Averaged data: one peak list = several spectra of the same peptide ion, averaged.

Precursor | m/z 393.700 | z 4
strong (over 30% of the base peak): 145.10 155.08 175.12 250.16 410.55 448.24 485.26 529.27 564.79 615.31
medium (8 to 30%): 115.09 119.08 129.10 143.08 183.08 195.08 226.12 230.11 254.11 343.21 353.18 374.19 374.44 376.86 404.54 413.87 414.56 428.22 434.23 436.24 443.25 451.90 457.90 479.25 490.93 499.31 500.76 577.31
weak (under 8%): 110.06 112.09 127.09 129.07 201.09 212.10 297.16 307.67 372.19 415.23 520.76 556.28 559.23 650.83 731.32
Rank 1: EAAATAGEKEDAPRR (confidence 0.99)
PTMs: none
Chemical formula: C63H106N22O25
Intensity explained: 51%
Bonds covered: 11 of 14
Protein: RNA chaperone ProQ (proQ, P45577)
Order not fixed by the main ion series: E1-A2, A12-R14
Ions assigned: 175.12 is y1 +R, 499.31 is y4 +APR, 250.16 is y4(2+), 307.67 is y5(2+) +D, 372.19 is y6(2+) +E, 436.24 is y7(2+) +K, 500.76 is y8(2+) +E, 529.27 is y9(2+) +G, 353.18 is y9(3+), 564.79 is y10(2+) +A, 376.86 is y10(3+), 615.31 is y11(2+) +T, 410.55 is y11(3+), 650.83 is y12(2+) +A, 434.23 is y12(3+), 457.90 is y13(3+) +A, 201.09 is b2 +EA, 520.76 is y9-NH3(2+), 556.28 is y10-NH3(2+), 183.08 is b2-H2O, 254.11 is b3-H2O, 115.09 is AA-CO internal, 129.07 is AG internal, 143.08 is AA internal, 212.10 is TAG-H2O internal, 230.11 is TAG internal, 112.09 is R-NH3 immonium

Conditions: Origin (species): Escherichia coli. Fragmentation mode: HCD.